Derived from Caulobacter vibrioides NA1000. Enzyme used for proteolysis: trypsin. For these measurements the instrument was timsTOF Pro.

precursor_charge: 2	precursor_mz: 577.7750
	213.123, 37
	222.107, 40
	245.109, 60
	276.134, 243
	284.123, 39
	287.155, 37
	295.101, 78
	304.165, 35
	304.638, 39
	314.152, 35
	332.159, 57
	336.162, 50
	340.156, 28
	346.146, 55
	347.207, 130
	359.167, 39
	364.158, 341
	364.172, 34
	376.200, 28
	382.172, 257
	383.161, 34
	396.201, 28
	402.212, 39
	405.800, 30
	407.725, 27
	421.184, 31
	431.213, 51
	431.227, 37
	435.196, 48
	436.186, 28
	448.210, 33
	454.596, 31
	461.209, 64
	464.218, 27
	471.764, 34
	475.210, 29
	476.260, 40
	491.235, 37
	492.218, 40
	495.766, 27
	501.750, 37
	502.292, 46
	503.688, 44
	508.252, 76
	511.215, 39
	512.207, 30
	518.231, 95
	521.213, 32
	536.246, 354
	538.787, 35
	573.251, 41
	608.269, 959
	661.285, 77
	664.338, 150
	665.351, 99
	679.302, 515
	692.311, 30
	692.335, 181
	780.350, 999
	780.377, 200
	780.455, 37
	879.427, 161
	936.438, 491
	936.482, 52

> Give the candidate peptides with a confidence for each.
#1 AFGVTAPEHPE: 99%

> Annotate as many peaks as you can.
245.109 -> y2, 382.172 -> y3, 511.215 -> y4, 608.269 -> y5, 304.638 -> y5^2, 679.302 -> y6, 340.156 -> y6^2, 780.350 -> y7, 879.427 -> y8, 936.438 -> y9, 276.134 -> b3, 364.158 -> y3-18, 661.285 -> y6-18, 431.213 -> y8-18^2, 304.165 -> int(FGV), 435.196 -> int(APEH)

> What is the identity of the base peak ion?
At m/z 780.350: y7, corresponding to the last 7 residues (TAPEHPE), charge 1+.

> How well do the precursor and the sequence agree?
Computed m/z 577.7775, giving -4.3 ppm error.

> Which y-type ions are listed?
y2, y3, y4, y5, y6, y7, y8 and y9.